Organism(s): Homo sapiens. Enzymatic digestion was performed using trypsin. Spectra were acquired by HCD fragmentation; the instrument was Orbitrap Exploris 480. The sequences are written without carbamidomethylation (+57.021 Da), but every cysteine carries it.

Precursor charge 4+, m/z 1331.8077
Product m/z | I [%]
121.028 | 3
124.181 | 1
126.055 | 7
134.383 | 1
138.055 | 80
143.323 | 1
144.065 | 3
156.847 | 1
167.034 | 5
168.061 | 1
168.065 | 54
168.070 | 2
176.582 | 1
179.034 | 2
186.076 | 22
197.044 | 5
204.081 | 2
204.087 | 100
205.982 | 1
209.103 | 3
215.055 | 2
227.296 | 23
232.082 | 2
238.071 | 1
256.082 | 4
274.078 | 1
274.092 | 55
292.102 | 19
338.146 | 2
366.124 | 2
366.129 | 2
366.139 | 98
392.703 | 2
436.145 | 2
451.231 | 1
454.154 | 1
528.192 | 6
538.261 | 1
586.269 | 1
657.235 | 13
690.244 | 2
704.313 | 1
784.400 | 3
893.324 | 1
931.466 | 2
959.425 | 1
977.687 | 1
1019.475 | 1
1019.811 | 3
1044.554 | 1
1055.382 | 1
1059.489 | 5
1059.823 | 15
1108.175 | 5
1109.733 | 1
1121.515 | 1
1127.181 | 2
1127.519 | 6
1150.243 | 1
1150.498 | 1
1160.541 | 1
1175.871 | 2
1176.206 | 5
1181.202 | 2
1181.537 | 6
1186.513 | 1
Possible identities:
  HAELSFVFLTDGVTGN(+2350.83)DSLHESAHSM(+15.99)R (very likely)
Elemental formula: C217H339N43O109S
Calculated monoisotopic mass: 5323.2026 Da
Intensity explained: 84%
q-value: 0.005
Protein: Collagen alpha-2(VI) chain (COL6A2, P12110)
Position in protein: 939-965
Species: Homo sapiens
Order not fixed by the main ion series: H1-A2, F6-V7, T10-E21, S22-R27
Peak labels: 204.087 = HexNAc | 366.139 = HexHexNAc | 138.055 = HexNAc fragment | 274.092 = NeuAc-H2O | 168.065 = HexNAc-2H2O | 186.076 = HexNAc-H2O | 292.102 = NeuAc | 1059.823 = Y1^3 M+1 | 657.235 = HexHexNAcNeuAc | 1127.519 = Y2^3 M+1 | 528.192 = Hex2HexNAc | 1181.537 = Y3^3 M+1 | 1108.175 = Y1+Fuc^3 | 1059.489 = Y1^3 | 1176.206 = Y2+Fuc^3 M+1 | 144.065 = HexNAc fragment | 209.103 = b2 | 784.400 = b7 | 931.466 = b8 | 1127.181 = Y2^3 | 1181.202 = Y3^3 | 392.703 = b7^2 | 338.146 = b3 | 1175.871 = Y2+Fuc^3 | 451.231 = b4 | 538.261 = b5 | 1044.554 = b9 | 704.313 = y6